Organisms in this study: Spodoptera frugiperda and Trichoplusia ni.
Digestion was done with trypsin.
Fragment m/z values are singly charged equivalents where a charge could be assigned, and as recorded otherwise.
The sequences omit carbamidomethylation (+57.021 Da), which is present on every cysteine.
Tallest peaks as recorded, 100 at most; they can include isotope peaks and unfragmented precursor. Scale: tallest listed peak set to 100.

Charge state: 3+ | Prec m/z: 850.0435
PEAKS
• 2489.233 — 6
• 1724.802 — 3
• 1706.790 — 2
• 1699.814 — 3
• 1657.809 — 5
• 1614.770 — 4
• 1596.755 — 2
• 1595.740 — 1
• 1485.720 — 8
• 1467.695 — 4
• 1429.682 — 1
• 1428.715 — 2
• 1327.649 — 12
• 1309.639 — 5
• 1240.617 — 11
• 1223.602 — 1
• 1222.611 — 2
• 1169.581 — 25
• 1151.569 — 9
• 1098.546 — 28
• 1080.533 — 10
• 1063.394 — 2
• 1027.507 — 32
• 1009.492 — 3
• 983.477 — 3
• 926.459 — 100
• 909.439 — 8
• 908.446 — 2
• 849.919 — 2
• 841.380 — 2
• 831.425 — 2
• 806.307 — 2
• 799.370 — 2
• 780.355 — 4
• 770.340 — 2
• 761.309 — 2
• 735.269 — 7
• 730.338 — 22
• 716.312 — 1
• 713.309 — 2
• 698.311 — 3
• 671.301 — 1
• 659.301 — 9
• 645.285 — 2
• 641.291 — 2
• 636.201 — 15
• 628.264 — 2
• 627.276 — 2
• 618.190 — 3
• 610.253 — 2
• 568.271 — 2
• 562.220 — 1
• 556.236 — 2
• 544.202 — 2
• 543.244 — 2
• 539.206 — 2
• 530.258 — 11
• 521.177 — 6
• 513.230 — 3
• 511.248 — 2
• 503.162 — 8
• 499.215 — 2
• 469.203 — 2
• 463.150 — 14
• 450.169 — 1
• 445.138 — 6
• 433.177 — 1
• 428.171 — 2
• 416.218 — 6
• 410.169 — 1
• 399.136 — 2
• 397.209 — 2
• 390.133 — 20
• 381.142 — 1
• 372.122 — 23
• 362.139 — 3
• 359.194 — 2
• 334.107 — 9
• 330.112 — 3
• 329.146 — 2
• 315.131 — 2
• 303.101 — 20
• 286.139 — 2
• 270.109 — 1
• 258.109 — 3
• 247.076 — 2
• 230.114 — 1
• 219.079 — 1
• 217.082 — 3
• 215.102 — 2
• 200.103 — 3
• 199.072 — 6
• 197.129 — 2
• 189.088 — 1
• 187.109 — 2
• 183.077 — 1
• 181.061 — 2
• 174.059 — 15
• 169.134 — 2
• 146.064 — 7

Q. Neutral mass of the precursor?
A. From (m/z − 1.00728) × 3 we get 2547.109 Da.

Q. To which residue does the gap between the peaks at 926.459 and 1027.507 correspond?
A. Between the peaks lies a gap of 101.048, matching threonine (T), for which the residue mass is 101.048.

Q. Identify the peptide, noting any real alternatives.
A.
#1 (+42.01)-MESMDVAQEGTSAAATPVAENGPDK - very strong

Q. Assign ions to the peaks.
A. 146.064 a1; 169.134 int PV-CO; 174.059 b1; 187.109 int DV-CO; 189.088 int TS; 197.129 int PV; 199.072 int ES-H2O; 200.103 int AQ; 215.102 int DV; 217.082 int ES; 219.079 int SM; 230.114 int SAA; 247.076 int MD; 258.109 int QE; 270.109 int GPD; 286.139 int DVA; 303.101 b2; 315.131 int QEG; 329.146 int AQE; 334.107 int SMD; 359.194 y3; 362.139 a3; 372.122 b3-H2O; 390.133 b3; 397.209 int PVAE; 416.218 y4; 433.177 int SMDV; 463.150 int ESMD; 503.162 b4-H2O; 511.248 int PVAEN; 513.230 y5-NH3; 521.177 b4; 530.258 y5; 568.271 int PVAENG; 618.190 b5-H2O; 636.201 b5; 641.291 y6-H2O; 659.301 y6; 713.309 y7-NH3; 730.338 y7; 735.269 b6; 799.370 y17-NH3 2+; 806.307 b7; 908.446 y9-H2O; 909.439 y9-NH3; 926.459 y9; 1009.492 y10-H2O; 1027.507 y10; 1080.533 y11-H2O; 1098.546 y11; 1151.569 y12-H2O; 1169.581 y12; 1222.611 y13-H2O; 1240.617 y13; 1309.639 y14-H2O; 1327.649 y14; 1485.720 y16; 1596.755 y17-H2O; 1614.770 y17; 1724.802 y18-H2O